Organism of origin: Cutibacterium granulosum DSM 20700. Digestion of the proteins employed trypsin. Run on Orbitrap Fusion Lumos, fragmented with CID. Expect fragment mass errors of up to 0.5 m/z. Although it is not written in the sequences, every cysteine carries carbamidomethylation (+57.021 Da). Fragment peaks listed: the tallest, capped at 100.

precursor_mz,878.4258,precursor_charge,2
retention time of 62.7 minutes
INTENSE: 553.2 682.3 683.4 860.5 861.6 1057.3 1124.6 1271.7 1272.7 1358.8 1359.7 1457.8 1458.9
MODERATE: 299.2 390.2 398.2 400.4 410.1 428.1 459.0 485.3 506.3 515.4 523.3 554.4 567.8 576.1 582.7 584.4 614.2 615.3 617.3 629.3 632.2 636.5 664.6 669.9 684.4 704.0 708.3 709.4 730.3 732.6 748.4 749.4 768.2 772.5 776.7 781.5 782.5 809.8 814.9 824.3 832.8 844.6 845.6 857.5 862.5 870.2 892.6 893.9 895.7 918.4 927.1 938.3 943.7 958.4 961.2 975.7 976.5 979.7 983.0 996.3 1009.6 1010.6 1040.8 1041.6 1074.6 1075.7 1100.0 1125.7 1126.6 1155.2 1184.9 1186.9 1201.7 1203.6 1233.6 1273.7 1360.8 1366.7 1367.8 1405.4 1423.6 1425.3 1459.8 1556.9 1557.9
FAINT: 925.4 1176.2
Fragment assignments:
390.2 → y4
553.2 → y5
682.3 → y6
781.5 → y7
1009.6 → y9
1124.6 → y10
1271.7 → y11
636.5 → y11^2
1358.8 → y12
1457.8 → y13
1556.9 → y14
299.2 → b3
398.2 → b4
485.3 → b5
975.7 → b9
1074.6 → b10
1203.6 → b11
1366.7 → b12
615.3 → b6-NH3
730.3 → b7-NH3
683.4 → y6 M+1
782.5 → y7 M+1
1010.6 → y9 M+1
1125.7 → y10 M+1
1458.9 → y13 M+1
Peptide: AQVVSFDDLVEYGGEK
Probability: 99%
Modifications: none; Calculated mass: 1754.8363 Da; Share of listed intensity explained: 35%; Bonds covered: 10 of 15; Protein's organism: Cutibacterium granulosum; Neutral mass: 1754.837 Da